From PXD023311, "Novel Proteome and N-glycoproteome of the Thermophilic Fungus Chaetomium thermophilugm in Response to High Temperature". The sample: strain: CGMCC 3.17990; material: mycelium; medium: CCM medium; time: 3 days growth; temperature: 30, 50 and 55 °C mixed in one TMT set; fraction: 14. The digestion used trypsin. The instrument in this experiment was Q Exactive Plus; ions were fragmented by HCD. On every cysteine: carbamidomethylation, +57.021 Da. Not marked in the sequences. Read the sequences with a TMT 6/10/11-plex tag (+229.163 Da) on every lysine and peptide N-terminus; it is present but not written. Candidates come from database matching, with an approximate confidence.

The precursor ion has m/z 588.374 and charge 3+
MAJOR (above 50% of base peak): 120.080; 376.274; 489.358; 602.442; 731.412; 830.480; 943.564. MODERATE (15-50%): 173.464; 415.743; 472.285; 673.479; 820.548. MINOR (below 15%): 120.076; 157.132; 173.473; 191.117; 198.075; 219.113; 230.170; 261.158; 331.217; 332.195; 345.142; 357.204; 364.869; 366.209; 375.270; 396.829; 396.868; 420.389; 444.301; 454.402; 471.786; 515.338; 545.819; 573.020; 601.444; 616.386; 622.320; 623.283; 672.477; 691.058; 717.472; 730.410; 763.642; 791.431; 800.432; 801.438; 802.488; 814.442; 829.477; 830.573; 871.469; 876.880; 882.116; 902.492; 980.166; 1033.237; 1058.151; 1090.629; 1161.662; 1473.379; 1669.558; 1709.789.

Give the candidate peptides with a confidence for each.
TIATDVLFALLK - firm

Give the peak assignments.
- b6, 830.480
- b5, 731.412
- y2, 489.358
- b7, 943.564
- y1, 376.274
- y3, 602.442
- F immonium, 120.080
- y4, 673.479
- y5, 820.548
- whole tag, 230.170
- internal-FA, 219.113
- b3, 515.338
- b9, 1161.662
- b8, 1090.629
- internal-LFA, 332.195
- b2, 444.301
- b4, 616.386
- internal-LF, 261.158
- internal-FA-CO, 191.117
- b1, 331.217
- a6, 802.488

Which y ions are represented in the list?
y1, y2, y3, y4 and y5.

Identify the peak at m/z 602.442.
Ion y3 is the peak at m/z 602.442: the last 3 residues (LLK), charge 1+.

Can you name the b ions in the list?
b1, b2, b3, b4, b5, b6, b7, b8 and b9.